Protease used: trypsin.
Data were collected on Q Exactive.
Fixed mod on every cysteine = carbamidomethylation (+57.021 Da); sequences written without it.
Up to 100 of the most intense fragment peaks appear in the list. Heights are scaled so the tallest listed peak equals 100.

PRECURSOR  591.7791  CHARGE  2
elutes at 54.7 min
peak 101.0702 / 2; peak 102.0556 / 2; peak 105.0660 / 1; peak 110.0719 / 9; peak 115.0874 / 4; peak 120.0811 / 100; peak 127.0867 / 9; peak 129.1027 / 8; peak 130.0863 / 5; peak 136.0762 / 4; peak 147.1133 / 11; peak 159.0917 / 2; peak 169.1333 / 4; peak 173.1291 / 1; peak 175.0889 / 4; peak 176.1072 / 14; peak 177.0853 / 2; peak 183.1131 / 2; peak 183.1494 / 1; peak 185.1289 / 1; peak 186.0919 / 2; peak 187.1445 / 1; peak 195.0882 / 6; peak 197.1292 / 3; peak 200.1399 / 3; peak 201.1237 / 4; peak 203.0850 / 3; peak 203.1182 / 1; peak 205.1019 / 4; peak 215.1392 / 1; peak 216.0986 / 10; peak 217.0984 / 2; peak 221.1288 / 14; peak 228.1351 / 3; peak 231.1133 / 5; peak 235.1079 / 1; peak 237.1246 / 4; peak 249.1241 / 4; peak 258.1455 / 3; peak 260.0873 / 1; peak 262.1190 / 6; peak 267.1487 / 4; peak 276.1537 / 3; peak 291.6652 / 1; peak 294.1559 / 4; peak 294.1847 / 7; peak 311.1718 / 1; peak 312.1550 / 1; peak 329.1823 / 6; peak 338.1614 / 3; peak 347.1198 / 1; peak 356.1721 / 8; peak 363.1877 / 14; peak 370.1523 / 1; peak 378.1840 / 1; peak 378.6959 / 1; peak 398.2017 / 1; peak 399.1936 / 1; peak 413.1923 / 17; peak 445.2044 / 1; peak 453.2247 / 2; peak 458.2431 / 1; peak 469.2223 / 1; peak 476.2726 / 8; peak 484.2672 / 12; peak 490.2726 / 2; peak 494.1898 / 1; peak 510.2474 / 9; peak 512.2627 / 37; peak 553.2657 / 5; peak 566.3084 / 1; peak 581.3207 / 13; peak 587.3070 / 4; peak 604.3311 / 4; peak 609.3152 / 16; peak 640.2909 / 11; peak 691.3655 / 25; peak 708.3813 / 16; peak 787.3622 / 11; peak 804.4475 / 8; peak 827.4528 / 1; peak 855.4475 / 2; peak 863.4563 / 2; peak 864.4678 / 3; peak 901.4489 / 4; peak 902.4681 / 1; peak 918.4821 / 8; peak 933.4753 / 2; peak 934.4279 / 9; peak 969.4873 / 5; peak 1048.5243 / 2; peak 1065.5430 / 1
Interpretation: FTFFSSGDFK (very high)
Theoretical neutral mass: 1181.5393 Da | Mass error: +3.7 ppm | Share of listed intensity explained: 34% | Backbone bonds with an ion: 6 of 9 | Order not shown by the fragments: F1-T2, S6-D8
Peak annotations:
120.08 F immonium
129.10 y1-H2O
130.09 y1-NH3
147.11 y1
221.13 a2
231.11 b2-H2O
249.12 b2
260.09 int SGD
294.18 y2
347.12 int SSGD
378.18 b3-H2O
553.27 y5
640.29 y6
787.36 y7
934.43 y8
Probably co-isolated: AFHGVPVFNLSQLSEK (3+), giving y2 276.15, b3 356.17, y3 363.19, b4 413.19, y4 476.27, b5 512.26, y5 604.33, b6 609.32, y6 691.37, b7 708.38, y7 804.45, b8 855.45